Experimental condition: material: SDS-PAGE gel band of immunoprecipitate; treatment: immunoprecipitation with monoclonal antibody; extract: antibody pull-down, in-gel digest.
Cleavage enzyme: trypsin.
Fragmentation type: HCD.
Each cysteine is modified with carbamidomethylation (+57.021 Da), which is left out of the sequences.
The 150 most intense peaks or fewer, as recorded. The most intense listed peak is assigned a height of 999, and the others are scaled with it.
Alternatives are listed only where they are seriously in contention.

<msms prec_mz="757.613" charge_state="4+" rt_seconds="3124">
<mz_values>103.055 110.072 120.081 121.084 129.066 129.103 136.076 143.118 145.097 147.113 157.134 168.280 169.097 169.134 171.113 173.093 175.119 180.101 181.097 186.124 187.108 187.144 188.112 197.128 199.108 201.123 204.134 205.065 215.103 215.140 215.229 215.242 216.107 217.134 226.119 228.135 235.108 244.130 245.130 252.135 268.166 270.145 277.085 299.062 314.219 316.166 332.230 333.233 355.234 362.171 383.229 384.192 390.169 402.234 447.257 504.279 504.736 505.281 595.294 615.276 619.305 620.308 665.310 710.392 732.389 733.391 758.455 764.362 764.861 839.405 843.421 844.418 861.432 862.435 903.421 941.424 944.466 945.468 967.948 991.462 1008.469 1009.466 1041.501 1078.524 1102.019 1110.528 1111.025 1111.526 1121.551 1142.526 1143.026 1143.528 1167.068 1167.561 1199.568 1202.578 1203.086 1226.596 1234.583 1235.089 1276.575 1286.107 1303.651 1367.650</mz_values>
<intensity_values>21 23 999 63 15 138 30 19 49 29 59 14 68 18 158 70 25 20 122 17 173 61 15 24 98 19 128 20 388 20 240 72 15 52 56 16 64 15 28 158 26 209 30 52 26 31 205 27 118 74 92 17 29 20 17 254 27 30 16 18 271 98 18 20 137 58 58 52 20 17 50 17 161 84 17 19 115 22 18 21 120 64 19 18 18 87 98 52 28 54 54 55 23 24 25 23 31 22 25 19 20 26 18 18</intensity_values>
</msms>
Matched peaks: y1 = 147.113; y2 = 204.134; y3 = 332.230; y4 = 447.257; y5 = 504.279; y6 = 619.305; y7 = 732.389; y8 = 861.432; y9 = 1008.469; y9^2 = 504.736; y10 = 1121.551; y17^2 = 941.424; y21^2 = 1142.526; y23^2 = 1234.583; b2 = 215.103; b3 = 362.171; b17^2 = 903.421; y1-H2O = 129.103; y2-H2O = 186.124; y3-H2O = 314.219; y5-NH3^2 = 244.130; y8-H2O = 843.421; y9-CH4SO = 944.466; y21-CH4SO^2 = 1110.528; a2 = 187.108; IG-CO internal = 143.118; TA-CO internal = 145.097; IG internal = 171.113; TA internal = 173.093; PT-H2O internal = 181.097; TL-CO internal = 187.144; TL-H2O internal = 197.128; PT internal = 199.108; GM[Oxidation] internal = 205.065; TL internal = 215.140; FP-CO internal = 217.134; FP internal = 245.130; PTA-H2O internal = 252.135; PTA internal = 270.145; M[Oxidation]E internal = 277.085; PTAI internal = 383.229; LM[Oxidation]E internal = 390.169; imm. F = 120.081; imm. F iso1 = 121.084; a2 iso1 = 188.112; y3 iso1 = 333.233; y5 iso1 = 505.281; y6 iso1 = 620.308; y7 iso1 = 733.391; y8-H2O iso1 = 844.418; y8 iso1 = 862.435; y9-CH4SO iso1 = 945.468; y9 iso1 = 1009.466; y21-CH4SO^2 iso1 = 1111.025; y21-CH4SO^2 iso2 = 1111.526; y21^2 iso1 = 1143.026; y21^2 iso2 = 1143.528; y23^2 iso1 = 1235.089
Possible peptides:
* VDFPTAIGM[Oxidation]VVERDDGSTLM[Oxidation]EIDGDKGK, probability 0.99
Molecular formula: C127H207N33O48S2
Calculated mass: 3026.4213 Da
Intensity explained: 78%
Backbone bonds with an ion: 16 of 27
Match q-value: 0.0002
Protein match: Actin-like protein 6A (ACTL6A, O96019)
Species: Homo sapiens
Precursor neutral mass: 3026.423 Da
Stretches of unproven order: V1-D2, P4-T5, A6-I7, G8-V11, E12-S17